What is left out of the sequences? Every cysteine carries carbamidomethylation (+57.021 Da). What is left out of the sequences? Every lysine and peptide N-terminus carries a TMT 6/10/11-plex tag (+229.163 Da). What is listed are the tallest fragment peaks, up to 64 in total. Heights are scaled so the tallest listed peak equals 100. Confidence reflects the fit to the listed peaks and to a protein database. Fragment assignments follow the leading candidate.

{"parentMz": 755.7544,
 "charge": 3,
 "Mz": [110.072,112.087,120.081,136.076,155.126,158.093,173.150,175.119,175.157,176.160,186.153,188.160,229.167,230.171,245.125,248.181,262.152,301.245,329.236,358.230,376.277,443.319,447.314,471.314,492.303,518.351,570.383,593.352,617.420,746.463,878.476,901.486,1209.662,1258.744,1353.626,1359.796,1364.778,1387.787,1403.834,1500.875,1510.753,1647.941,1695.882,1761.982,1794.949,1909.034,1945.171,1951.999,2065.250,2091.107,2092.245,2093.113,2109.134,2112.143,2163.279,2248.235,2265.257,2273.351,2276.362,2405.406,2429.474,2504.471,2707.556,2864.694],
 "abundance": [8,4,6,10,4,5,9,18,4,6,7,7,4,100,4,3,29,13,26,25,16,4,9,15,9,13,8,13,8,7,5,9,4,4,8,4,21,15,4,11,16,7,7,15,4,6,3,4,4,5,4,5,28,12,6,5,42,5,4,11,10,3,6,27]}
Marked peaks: imm R-NH3 at 112.09, imm F at 120.08, y1-NH3 at 158.09, y1 at 175.12, whole tag at 230.17, y2-NH3 at 245.13, y2 at 262.15, b1 at 358.23, a2 at 443.32, b2 at 471.31, b3 at 570.38, y7 at 878.48, b6 at 901.49, b7 at 1258.74, a8 at 1359.80, y9 at 1364.78, b8 at 1387.79, b9 at 1500.88, b10 at 1647.94, y12 at 1695.88, b11 at 1761.98, y13 at 1794.95, parent at 2265.26
Rank 1: QIVSEDKELFNLESR (0.99)
Explained intensity: 51% | Bonds covered: 11 of 14 | Measured neutral mass: 2264.241 Da | Residues whose order the peaks leave open: S4-D6, L12-E13

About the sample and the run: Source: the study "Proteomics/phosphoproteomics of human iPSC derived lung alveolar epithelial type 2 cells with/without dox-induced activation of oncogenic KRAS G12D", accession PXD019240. The sample was obtained from Homo sapiens. Sample conditions: strain: iPSC line with NKX2-1 GFP and SFTPC tdTomato reporters; material: iPSC-derived alveolar epithelial type 2 cells; genotype: doxycycline-inducible KRAS G12D in AAVS1; extract: whole proteome; tmt mix: doxycycline vs vehicle. The enzyme used for digestion was trypsin. The mass spectrometer used for acquisition was Q Exactive HF-X. The software merged each recognised isotope cluster into one peak at charge 1.